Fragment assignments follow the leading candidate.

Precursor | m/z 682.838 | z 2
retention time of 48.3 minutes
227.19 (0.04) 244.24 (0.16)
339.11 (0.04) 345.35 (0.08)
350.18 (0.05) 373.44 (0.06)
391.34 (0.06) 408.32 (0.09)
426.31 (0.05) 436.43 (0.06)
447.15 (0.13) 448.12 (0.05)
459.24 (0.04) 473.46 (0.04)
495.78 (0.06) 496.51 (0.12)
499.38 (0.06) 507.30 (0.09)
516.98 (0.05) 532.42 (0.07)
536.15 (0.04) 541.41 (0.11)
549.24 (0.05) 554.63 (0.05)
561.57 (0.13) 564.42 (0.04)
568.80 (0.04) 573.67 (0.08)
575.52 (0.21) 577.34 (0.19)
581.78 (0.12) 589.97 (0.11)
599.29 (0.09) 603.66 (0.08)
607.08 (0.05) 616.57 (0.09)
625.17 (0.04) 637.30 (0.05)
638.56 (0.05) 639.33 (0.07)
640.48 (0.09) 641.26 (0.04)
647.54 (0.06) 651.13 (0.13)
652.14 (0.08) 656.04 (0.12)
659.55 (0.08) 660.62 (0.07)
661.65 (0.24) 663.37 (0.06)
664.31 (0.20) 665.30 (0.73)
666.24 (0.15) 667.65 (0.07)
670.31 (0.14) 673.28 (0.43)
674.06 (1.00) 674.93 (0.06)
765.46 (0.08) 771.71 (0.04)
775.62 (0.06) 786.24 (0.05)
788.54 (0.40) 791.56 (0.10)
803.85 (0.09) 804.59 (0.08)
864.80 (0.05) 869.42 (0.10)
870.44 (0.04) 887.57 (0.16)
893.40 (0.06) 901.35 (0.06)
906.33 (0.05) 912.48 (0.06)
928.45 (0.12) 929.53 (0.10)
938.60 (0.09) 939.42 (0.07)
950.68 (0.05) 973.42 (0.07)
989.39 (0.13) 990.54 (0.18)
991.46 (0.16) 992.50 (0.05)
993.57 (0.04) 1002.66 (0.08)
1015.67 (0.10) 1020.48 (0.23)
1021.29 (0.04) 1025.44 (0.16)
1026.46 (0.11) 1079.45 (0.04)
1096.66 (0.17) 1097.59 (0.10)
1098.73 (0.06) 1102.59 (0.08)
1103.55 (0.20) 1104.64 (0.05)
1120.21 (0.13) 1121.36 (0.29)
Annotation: -
Proposed peptide: unknown
Neutral mass: 1363.661 Da

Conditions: Sample source (organism): Mus musculus. Recorded for this sample: strain: TtT/GF; material: cultured cells; silac mix: vehicle (light) and TGFβ (heavy); fraction: fraction 12. The proteins were cleaved with trypsin. Note that the instrument was LTQ Orbitrap. The fragment scans are low resolution (about ±0.5 m/z).